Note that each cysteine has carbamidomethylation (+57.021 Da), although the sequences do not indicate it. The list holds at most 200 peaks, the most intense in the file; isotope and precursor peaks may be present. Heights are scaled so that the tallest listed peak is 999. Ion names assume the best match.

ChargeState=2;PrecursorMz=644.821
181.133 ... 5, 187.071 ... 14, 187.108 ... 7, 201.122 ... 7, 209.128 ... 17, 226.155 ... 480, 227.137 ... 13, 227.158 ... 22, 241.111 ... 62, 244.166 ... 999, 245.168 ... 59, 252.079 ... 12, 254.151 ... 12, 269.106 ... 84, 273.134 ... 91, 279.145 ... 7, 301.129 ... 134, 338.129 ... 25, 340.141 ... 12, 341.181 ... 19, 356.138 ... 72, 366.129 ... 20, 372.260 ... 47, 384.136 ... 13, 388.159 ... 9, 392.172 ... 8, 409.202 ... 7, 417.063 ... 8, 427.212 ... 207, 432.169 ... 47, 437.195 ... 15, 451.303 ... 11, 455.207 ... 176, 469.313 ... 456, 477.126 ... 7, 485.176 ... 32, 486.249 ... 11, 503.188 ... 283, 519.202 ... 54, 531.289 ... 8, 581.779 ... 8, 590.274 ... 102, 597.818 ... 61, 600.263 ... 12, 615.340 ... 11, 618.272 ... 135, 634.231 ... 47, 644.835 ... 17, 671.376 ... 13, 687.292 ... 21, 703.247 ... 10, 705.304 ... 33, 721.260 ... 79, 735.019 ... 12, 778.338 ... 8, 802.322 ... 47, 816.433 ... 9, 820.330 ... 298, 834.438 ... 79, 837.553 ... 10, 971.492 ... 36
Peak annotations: 187.108 [b2]; 226.155 [y2-H2O]; 227.137 [y2-NH3]; 227.158 [y2-H2O isotope]; 241.111 [internal MH-CO]; 244.166 [y2]; 245.168 [y2 isotope]; 269.106 [internal MH]; 273.134 [internal HY-CO]; 301.129 [internal HY]; 338.129 [internal SMH-H2O]; 341.181 [internal DPK]; 356.138 [internal SMH]; 366.129 [internal YSD]; 372.260 [y3]; 388.159 [internal HYS]; 427.212 [a4]; 432.169 [internal MHY]; 437.195 [b4-H2O]; 451.303 [y4-H2O]; 455.207 [b4]; 469.313 [y4]; 486.249 [y8++]; 503.188 [internal HYSD]; 519.202 [internal SMHY]; 590.274 [a5]; 600.263 [b5-H2O]; 618.272 [b5]; 671.376 [y6]; 687.292 [b6-H2O]; 705.304 [b6]; 802.322 [b7-H2O]; 816.433 [y7-H2O]; 820.330 [b7]; 834.438 [y7]; 971.492 [y8]
Best candidate: VSMHYSDPKPK
Confidence: firm
Mods: none; Molecular formula: C57H89N15O17S; Calculated mass: 1287.6282 Da; Intensity explained: 91%; Bond coverage: 8 of 10; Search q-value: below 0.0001; From protein: RNA-binding protein 10 (RBM10, P98175); Taxon: Homo sapiens; Observed mass: 1287.627 Da; Residues the ladder does not order: V1-S2, P10-K11

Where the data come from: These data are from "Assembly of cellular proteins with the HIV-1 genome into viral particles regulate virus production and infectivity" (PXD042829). organism=Homo sapiens. Conditions of this sample: strain: SupT1; material: Flag immunoprecipitate from cell lysate. Proteolysis: trypsin. Instrument used: Q Exactive. Peaks come from MaxQuant's processed lists, in which most multiply charged fragments are given as 1+.